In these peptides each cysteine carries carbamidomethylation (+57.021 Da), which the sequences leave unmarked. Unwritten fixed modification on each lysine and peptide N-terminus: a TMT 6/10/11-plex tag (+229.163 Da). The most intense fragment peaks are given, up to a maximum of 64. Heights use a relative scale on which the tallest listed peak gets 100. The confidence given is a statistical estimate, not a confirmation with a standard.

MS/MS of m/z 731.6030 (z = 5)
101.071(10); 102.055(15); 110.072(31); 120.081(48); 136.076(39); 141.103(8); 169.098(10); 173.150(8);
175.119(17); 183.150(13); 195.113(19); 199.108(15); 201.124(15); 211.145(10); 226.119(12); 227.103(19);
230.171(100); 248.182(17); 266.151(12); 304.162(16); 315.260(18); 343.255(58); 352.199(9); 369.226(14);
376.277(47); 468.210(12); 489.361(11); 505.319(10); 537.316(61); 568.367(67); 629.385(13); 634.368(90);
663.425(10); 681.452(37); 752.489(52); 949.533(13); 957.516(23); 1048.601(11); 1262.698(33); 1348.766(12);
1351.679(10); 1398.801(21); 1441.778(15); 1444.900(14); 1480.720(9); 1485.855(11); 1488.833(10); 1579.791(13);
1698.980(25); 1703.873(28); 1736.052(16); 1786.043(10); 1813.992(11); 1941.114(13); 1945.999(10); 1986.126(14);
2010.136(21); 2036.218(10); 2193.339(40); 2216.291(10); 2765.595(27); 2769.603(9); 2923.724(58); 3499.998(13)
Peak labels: 101.07 (immonium Q), 102.06 (immonium E), 120.08 (immonium F), 175.12 (y1), 230.17 (tag ion), 266.15 (internal-APP), 315.26 (a1), 343.26 (b1), 352.20 (y3-NH3), 369.23 (y3), 468.21 (internal-PPASD), 537.32 (y5), 568.37 (b3), 634.37 (y6), 681.45 (b4), 752.49 (b5), 957.52 (y9), 1488.83 (b13-H2O)
Possible peptides: {"IPQLAPPASDSTVTKLDFDLEPEPPPAPPR": "very likely, 90%"}
Modifications: only the fixed ones
Elemental formula: C161[13C]8H267N37[15N]2O50
Theoretical neutral mass: 3652.9758 Da
Error: +0.8 ppm
Matched intensity: 45%
Cleavages seen: 9 of 29
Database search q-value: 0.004
Protein: Serine/threonine-protein kinase N2 (PKN2, Q16513)
Order taken from the database: P2-Q3, P6-E21, P22-P24, P26-A27

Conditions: The specimen is from Homo sapiens. Sample conditions: strain: iPSC line with NKX2-1 GFP and SFTPC tdTomato reporters; material: iPSC-derived alveolar epithelial type 2 cells; genotype: doxycycline-inducible KRAS G12D in AAVS1; extract: whole proteome; tmt mix: doxycycline vs vehicle. Enzymatic digestion was performed using trypsin. Measured on Q Exactive HF-X. Fragments with a clear isotope pattern were recalculated as singly charged ions.